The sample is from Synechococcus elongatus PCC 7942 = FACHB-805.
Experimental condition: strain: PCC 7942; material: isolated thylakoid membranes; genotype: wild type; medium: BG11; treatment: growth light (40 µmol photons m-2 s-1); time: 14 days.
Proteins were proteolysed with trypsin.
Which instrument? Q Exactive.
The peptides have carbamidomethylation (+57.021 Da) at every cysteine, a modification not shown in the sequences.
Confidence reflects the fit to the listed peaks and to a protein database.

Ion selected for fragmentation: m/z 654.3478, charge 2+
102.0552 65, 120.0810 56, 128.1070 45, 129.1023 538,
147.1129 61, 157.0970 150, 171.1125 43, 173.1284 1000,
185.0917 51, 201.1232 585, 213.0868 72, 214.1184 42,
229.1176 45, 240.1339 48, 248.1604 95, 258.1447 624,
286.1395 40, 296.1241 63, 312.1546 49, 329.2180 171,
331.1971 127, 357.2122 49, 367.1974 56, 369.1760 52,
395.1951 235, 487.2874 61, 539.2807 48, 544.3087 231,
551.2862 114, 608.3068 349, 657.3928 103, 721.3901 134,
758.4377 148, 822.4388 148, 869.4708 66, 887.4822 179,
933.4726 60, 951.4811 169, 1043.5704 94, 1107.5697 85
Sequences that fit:
- SLGVETLGGVM(+15.99)TK [99%]
PTMs: oxidation on M11 | Chemical formula: C55H98N14O20S | Monoisotopic mass: 1306.6803 Da | Mass error: +0.6 ppm | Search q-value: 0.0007 | Precursor neutral mass: 1306.681 Da | Cleavage: one end was not made by the enzyme | Order not fixed by the main ion series: S1-L2, G9-V10
Peaks accounted for: 147.11 (y1 +K), 248.16 (y2 +T), 395.20 (y3 +M(+15.99)), 551.29 (y5 +GV), 608.31 (y6 +G), 721.39 (y7 +L), 822.44 (y8 +T), 951.48 (y9 +E), 1107.57 (y11 +GV), 201.12 (b2 +SL), 258.14 (b3 +G), 357.21 (b4 +V), 129.10 (y1-H2O), 331.20 (y3-CH4SO), 487.29 (y5-CH4SO), 544.31 (y6-CH4SO), 657.39 (y7-CH4SO), 758.44 (y8-CH4SO), 887.48 (y9-CH4SO), 933.47 (y9-H2O), 1043.57 (y11-CH4SO), 240.13 (b3-H2O), 173.13 (a2), 329.22 (a4), 157.10 (GV internal), 171.11 (LG internal), 214.12 (GGV internal), 229.12 (VE internal), 286.14 (GVE internal), 102.06 (E immonium)